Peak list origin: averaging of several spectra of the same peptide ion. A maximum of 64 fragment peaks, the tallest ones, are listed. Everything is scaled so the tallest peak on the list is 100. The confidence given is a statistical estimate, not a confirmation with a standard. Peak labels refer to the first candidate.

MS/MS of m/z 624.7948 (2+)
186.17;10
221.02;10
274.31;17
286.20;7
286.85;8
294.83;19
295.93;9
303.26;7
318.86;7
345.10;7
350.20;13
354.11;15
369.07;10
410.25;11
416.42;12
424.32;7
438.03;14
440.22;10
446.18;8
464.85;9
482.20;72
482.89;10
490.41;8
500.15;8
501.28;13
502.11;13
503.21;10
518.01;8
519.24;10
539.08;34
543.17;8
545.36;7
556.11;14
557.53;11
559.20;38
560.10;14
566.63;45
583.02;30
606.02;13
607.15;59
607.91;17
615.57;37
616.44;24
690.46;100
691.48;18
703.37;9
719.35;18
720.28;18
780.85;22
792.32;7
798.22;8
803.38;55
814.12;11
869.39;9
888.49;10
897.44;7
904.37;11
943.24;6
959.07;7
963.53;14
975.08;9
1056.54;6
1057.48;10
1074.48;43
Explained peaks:
274.31	y2
286.20	b3
345.10	y3
416.42	y4
446.18	b4
482.20	y8(2+)
539.08	y9(2+)
559.20	b5
560.10	b5 M+1
615.57	precursor-18(2+)
690.46	y6
691.48	y6 M+1
719.35	b6
803.38	y7
904.37	b8
963.53	y8
1056.54	b10-18
1057.48	b10-17
1074.48	b10
Sequences that fit:
- GDIC(+57.02)IC(+57.02)NAAVR [99%]
Modifications: carbamidomethylation on C4 and carbamidomethylation on C6
Intensity explained: 47%

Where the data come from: The origin of the sample is Plasmodium falciparum. Fragmentation used: CID. MS2 resolution: low (0.5 m/z tolerance).